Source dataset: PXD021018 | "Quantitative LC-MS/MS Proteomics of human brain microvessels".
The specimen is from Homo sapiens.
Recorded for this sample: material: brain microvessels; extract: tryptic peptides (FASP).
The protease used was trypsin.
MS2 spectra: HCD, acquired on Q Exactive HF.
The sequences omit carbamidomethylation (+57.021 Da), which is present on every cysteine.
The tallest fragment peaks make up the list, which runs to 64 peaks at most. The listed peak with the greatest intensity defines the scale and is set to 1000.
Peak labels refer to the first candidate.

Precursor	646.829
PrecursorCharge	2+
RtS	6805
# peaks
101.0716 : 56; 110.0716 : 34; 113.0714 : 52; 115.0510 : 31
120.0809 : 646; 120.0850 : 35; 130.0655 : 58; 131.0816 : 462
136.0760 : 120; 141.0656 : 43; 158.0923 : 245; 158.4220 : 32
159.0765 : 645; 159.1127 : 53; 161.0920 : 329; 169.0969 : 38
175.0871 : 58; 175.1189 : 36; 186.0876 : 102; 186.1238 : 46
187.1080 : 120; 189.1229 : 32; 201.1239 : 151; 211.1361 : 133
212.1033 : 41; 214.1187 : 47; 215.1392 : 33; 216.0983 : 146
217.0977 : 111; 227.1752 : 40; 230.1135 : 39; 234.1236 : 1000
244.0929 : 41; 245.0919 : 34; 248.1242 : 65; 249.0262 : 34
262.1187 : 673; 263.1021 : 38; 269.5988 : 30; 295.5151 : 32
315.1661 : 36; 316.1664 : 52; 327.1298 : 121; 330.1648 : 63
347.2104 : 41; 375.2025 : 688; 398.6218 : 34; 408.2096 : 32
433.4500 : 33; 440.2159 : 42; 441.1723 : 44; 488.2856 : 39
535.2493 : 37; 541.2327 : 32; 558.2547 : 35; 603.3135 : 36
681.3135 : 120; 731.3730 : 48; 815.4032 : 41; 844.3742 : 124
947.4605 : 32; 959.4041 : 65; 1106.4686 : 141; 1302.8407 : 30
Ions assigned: 101.0716 [Q immonium] | 120.0809 [F immonium] | 131.0816 [int(SA-CO)] | 141.0656 [int(SA-H2O)] | 159.0765 [int(SA)] | 159.1127 [int(VS-CO)] | 161.0920 [y2] | 169.0969 [int(VS-H2O)] | 186.1238 [int(NV-CO)] | 187.1080 [int(VS)] | 214.1187 [int(NV)] | 216.0983 [int(TN)] | 227.1752 [int(IL)] | 230.1135 [y3-H2O] | 234.1236 [a2] | 244.0929 [int(DQ)] | 245.0919 [b2-NH3] | 248.1242 [y3] | 262.1187 [b2] | 315.1661 [int(TNV)] | 347.2104 [a3] | 375.2025 [b3] | 488.2856 [b4] | 603.3135 [b5] | 731.3730 [b6]
Interpretation: NFILDQTNVSAA
Match probability: 0.99
Chemical formula: C56H89N15O20 | Matched intensity: 68% | Cleavages seen: 7 of 11 | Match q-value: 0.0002 | Taxon: Homo sapiens | Neutral mass: 1291.643 Da | Order taken from the database: N1-F2, T7-V9